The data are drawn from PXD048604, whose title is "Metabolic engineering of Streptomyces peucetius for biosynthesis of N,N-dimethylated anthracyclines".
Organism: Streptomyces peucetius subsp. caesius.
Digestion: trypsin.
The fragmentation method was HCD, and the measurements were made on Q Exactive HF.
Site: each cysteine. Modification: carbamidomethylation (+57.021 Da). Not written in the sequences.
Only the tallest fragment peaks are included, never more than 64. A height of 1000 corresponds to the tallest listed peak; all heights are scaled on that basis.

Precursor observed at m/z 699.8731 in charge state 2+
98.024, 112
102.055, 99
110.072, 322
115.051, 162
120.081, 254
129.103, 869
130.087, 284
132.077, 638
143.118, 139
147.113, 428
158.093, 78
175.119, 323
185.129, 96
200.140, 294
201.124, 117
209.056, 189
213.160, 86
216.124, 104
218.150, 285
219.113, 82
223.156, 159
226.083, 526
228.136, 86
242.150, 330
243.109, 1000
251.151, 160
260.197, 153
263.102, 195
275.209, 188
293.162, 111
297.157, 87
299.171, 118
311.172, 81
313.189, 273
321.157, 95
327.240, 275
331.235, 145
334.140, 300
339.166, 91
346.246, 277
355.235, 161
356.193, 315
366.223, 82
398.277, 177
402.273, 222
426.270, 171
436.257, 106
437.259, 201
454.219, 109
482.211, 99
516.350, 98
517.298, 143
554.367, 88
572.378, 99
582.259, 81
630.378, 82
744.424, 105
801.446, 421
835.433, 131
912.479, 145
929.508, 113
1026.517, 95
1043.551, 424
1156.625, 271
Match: NQLNQGNLDAALK
Est. probability: 0.99
Modified residues: none | Theoretical neutral mass: 1397.7263 Da | Precursor error: +3.8 ppm | Bond coverage: 11 of 12 | Residues whose order the peaks leave open: N1-Q2
Labelled peaks: 147.113: y1 +K, 260.197: y2 +L, 331.235: y3 +A, 402.273: y4 +A, 517.298: y5 +D, 630.378: y6 +L, 744.424: y7 +N, 801.446: y8 +G, 929.508: y9 +Q, 1043.551: y10 +N, 1156.625: y11 +L, 243.109: b2 +NQ, 356.193: b3 +L, 129.103: y1-H2O, 130.087: y1-NH3, 912.479: y9-NH3, 1026.517: y10-NH3, 226.083: b2-NH3, 339.166: b3-NH3